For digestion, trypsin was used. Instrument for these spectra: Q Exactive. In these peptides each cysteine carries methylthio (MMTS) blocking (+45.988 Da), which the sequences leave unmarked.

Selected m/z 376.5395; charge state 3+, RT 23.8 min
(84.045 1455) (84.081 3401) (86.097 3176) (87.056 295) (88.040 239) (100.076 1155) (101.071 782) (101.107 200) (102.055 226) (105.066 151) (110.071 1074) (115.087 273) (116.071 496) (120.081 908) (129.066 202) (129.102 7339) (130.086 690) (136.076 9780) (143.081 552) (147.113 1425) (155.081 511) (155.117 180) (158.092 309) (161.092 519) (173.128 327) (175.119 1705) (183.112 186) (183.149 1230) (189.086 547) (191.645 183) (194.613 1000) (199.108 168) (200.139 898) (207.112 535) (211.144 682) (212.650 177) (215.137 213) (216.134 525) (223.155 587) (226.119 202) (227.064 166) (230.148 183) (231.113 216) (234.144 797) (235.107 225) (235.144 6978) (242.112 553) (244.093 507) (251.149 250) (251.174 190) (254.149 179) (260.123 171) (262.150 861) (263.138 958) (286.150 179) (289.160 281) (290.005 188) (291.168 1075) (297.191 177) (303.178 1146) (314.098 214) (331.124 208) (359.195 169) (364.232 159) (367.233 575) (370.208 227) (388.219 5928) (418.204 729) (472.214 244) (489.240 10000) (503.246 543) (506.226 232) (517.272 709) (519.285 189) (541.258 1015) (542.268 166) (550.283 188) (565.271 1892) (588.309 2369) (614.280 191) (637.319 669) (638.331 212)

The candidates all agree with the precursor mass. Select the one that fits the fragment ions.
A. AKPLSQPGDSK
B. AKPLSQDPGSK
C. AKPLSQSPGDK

B fits best. b and y ion matches: 5 for A, 8 for B and 4 for C.

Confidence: confident
Explained peaks:
mz,ion
84.05,Imm-Q-NH3
84.08,Imm-K-NH3
86.10,Imm-L/I
88.04,Imm-D
101.07,Imm-Q
101.11,Imm-K
129.10,y1-H2O
130.09,y1-NH3
147.11,y1
183.11,b2-NH3
194.61,y4++
200.14,b2
216.13,y2-H2O
234.14,y2
291.17,y3
297.19,b3
370.21,y4-H2O
388.22,y4
503.25,y5
614.28,y6-NH3
Apparently also in the isolation window: YVGEGAR [z=2] - y1 175.12, b2 263.14, y3 303.18, y5 489.24, b5 506.23, y6 588.31